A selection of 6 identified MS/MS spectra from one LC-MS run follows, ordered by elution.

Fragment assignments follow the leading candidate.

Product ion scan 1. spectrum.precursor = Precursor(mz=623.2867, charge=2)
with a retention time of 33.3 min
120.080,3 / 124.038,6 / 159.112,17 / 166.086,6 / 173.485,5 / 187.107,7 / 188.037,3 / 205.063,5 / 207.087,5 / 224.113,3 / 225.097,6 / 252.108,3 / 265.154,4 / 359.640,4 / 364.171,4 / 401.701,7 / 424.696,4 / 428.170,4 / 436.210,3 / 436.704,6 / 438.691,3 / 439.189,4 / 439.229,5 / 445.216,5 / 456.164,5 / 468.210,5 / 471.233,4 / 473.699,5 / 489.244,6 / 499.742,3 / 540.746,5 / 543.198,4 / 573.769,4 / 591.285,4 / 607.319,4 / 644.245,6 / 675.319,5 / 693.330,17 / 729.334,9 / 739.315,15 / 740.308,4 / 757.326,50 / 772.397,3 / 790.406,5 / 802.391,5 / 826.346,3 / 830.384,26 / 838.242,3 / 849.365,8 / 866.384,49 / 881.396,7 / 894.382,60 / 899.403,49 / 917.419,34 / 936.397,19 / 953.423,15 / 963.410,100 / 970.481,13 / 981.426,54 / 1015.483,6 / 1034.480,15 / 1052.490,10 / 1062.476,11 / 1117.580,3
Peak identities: 166.086 is y_1 +F | 265.154 is y_2 +V | 489.244 is y_4 +HS | 790.406 is y_7 +STL | 205.063 is b_2 +GM(ox) | 456.164 is b_4 +NH | 543.198 is b_5 +S | 644.245 is b_6 +T | 757.326 is b_7 +L | 894.382 is b_8 +H | 981.426 is b_9 +S | 540.746 is b_10(2+) +V | 471.233 is y_4-H2O | 772.397 is y_7-H2O | 693.330 is b_7-CH4SO | 739.315 is b_7-H2O | 830.384 is b_8-CH4SO | 438.691 is b_8-H2O(2+) | 917.419 is b_9-CH4SO | 963.410 is b_9-H2O | 1062.476 is b_10-H2O | 428.170 is a_4 | 729.334 is a_7 | 866.384 is a_8 | 953.423 is a_9 | 591.285 is p-CH4SO(2+) | 159.112 is internal-SV-CO | 187.107 is internal-SV | 207.087 is internal-HS-H2O | 224.113 is internal-NH-CO | 225.097 is internal-HS | 252.108 is internal-NH | 439.229 is internal-HSTL | 120.080 is imm(F)
Leading candidate: GM(ox)NHSTLHSVF (confidence 0.99)
Formula: C53H80N16O17S; Calculated monoisotopic mass: 1244.5608 Da

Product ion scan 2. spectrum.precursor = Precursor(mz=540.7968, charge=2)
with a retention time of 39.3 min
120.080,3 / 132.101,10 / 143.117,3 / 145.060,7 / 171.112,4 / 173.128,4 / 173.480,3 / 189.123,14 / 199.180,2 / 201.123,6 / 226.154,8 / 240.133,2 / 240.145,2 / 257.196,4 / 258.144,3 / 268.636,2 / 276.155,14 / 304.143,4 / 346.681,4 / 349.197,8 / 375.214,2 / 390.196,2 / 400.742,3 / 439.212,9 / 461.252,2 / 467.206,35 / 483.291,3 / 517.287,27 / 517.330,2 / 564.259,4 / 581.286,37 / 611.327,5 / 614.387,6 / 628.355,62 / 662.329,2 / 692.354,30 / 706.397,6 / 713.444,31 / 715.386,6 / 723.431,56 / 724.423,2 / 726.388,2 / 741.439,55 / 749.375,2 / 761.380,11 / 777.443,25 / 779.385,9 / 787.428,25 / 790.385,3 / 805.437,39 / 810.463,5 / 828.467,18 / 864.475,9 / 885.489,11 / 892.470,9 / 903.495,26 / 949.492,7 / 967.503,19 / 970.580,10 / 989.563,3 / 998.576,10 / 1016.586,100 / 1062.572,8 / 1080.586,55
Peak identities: 132.101 is y_1 +L | 189.123 is y_2 +G | 276.155 is y_3 +S | 517.330 is y_5 +KL | 614.387 is y_6 +P | 777.443 is y_7 +Y | 304.143 is b_2 +RM(ox) | 467.206 is b_3 +Y | 564.259 is b_4 +P | 692.354 is b_5 +K | 346.681 is b_5(2+) | 805.437 is b_6 +L | 892.470 is b_7 +S | 949.492 is b_8 +G | 171.112 is y_2-H2O | 258.144 is y_3-H2O | 240.145 is b_2-CH4SO | 628.355 is b_5-CH4SO | 741.439 is b_6-CH4SO | 787.428 is b_6-H2O | 828.467 is b_7-CH4SO | 885.489 is b_8-CH4SO | 439.212 is a_3 | 864.475 is a_7 | 1080.586 is p | 483.291 is internal-PKLSG
Leading candidate: RM(ox)YPKLSGL (confidence 0.99)
Formula: C48H81N13O13S; Calculated monoisotopic mass: 1079.5798 Da

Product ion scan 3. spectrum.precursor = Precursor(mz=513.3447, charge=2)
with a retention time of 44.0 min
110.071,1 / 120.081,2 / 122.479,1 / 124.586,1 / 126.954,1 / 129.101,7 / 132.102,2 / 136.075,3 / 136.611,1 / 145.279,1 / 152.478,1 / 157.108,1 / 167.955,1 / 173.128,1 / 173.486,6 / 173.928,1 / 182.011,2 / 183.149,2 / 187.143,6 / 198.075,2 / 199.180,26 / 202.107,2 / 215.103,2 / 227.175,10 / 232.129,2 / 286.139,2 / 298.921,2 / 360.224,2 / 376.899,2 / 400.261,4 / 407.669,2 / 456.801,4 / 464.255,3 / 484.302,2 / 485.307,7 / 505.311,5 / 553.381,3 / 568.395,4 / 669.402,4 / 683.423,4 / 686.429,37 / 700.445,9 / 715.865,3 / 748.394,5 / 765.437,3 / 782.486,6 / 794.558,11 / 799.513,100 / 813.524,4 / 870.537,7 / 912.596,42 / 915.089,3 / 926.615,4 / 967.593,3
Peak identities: 232.129 is y_2 +NV | 360.224 is y_3 +K | 686.429 is y_6 +GRI | 799.513 is y_7 +I | 400.261 is y_7(2+) | 912.596 is y_8 +L | 456.801 is y_8(2+) | 227.175 is b_2 +IL | 553.381 is b_5 +IGR | 794.558 is b_7 +IK | 215.103 is y_2-NH3 | 669.402 is y_6-NH3 | 782.486 is y_7-NH3 | 199.180 is a_2
Leading candidate: ILIGRIKNV (confidence 0.99)
Formula: C47H88N14O11; Calculated monoisotopic mass: 1024.6757 Da

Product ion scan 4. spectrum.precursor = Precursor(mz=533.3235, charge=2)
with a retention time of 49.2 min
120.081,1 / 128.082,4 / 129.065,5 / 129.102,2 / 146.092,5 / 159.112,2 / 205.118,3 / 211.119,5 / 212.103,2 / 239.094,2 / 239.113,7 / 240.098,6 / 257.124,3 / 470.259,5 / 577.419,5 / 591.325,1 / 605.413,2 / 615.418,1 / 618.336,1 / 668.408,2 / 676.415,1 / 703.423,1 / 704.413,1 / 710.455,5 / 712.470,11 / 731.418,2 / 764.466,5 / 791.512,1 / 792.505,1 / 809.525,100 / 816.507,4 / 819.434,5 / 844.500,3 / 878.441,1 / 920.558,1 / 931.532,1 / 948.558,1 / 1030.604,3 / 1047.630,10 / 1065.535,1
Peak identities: 712.470 is y_6 | 809.525 is y_7 +P | 257.124 is b_2 +QQ | 791.512 is y_7-H2O | 792.505 is y_7-NH3 | 920.558 is y_8-NH3 | 239.113 is b_2-H2O | 240.098 is b_2-NH3
Leading candidate: QQPRTPILL (confidence 0.90)
Formula: C48H84N14O13; Calculated monoisotopic mass: 1064.6342 Da

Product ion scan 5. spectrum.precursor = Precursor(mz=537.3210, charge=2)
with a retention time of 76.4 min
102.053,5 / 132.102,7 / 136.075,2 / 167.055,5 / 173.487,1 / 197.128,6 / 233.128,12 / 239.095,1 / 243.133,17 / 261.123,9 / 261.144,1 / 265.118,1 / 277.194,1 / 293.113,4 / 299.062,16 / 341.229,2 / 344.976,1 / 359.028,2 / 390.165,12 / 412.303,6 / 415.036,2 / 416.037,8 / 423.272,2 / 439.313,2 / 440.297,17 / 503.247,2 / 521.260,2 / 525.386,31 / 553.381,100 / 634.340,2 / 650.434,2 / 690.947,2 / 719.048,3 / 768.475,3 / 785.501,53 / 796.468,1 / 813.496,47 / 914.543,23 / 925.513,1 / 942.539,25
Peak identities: 132.102 is y_1 +L | 261.144 is y_2 +E | 521.260 is y_4 +PY | 634.340 is y_5 +L | 341.229 is b_3 +RLA | 440.297 is b_4 +V | 553.381 is b_5 +L | 277.194 is b_5(2+) | 650.434 is b_6 +P | 813.496 is b_7 +Y | 942.539 is b_8 +E | 243.133 is y_2-H2O | 503.247 is y_4-H2O | 423.272 is b_4-NH3 | 796.468 is b_7-NH3 | 925.513 is b_8-NH3 | 412.303 is a_4 | 525.386 is a_5 | 785.501 is a_7 | 914.543 is a_8 | 233.128 is internal-PY-CO | 261.123 is internal-PY | 265.118 is internal-YE-CO | 293.113 is internal-YE | 390.165 is internal-PYE | 136.075 is imm(Y)
Leading candidate: RLAVLPYEL (confidence 0.99)
Formula: C51H84N12O13; Calculated monoisotopic mass: 1072.6281 Da

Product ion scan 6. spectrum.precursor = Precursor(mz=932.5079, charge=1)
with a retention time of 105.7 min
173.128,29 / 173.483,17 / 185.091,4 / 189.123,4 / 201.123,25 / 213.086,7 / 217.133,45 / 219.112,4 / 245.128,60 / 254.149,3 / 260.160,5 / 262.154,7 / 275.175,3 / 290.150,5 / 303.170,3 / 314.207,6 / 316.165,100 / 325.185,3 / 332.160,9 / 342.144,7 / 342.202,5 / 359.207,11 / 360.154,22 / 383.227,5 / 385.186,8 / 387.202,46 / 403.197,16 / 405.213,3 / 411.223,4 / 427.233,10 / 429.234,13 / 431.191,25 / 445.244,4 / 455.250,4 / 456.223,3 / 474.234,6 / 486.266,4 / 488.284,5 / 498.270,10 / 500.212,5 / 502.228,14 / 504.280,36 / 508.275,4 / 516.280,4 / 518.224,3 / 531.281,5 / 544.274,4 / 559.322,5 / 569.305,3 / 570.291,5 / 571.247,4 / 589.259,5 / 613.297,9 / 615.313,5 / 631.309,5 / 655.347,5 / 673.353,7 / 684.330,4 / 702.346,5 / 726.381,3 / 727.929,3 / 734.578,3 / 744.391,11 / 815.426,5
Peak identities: 189.123 is y_2 +AV | 260.160 is y_3 +A | 504.280 is y_5 +PF | 201.123 is b_2 +SL | 314.207 is b_3 +L | 429.234 is b_4 +D | 673.353 is b_6 +PF | 744.391 is b_7 +A | 815.426 is b_8 +A | 411.223 is b_4-H2O | 508.275 is b_5-H2O | 655.347 is b_6-H2O | 726.381 is b_7-H2O | 173.128 is a_2 | 290.150 is internal-FAA | 316.165 is internal-PFA | 342.202 is internal-LLD | 360.154 is internal-DPF | 387.202 is internal-PFAA | 431.191 is internal-DPFA
Leading candidate: SLLDPFAAV (confidence 0.99)
Formula: C44H69N9O13; Calculated monoisotopic mass: 931.5015 Da

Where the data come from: Biological source: Homo sapiens. Recorded for this sample: run type: fraction series; strain: SK-N-MC expressing HLA-A*02:01; material: cells; health: Ewing sarcoma; treatment: untreated; extract: HLA class I peptides (bb7.2 immunoprecipitation); fraction: 9. Was there a digestion step? No, the peptides were measured without protease treatment. Acquisition was done on Orbitrap Fusion.